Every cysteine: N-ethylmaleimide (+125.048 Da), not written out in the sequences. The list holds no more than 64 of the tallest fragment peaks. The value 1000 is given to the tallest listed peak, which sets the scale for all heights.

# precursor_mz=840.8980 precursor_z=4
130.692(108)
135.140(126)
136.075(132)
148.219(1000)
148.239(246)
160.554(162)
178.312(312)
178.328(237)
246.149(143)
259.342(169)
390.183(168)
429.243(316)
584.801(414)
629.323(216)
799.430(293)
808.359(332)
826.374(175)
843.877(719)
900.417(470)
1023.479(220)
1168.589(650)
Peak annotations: imm Y = 136.075, y5 = 429.243, y13++ = 584.801, y7 = 629.323, y9 = 799.430, b16++ = 808.359, b17++ = 843.877, b18++ = 900.417, b20-H2O++ = 1023.479, y13 = 1168.589
First choice: SATPGHHSYTFTGVGDALYTEPNSAGLEAPAGGK
Estimated confidence: 60%
Also possible: -

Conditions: Organisms in this study: Yarrowia lipolytica and Rhodotorula toruloides. Sample conditions: strain: IFO0880; material: cells; method: label-free data-dependent acquisition, Orbitrap Fusion Lumos. The peptides result from digestion with trypsin. Dissociation method: HCD.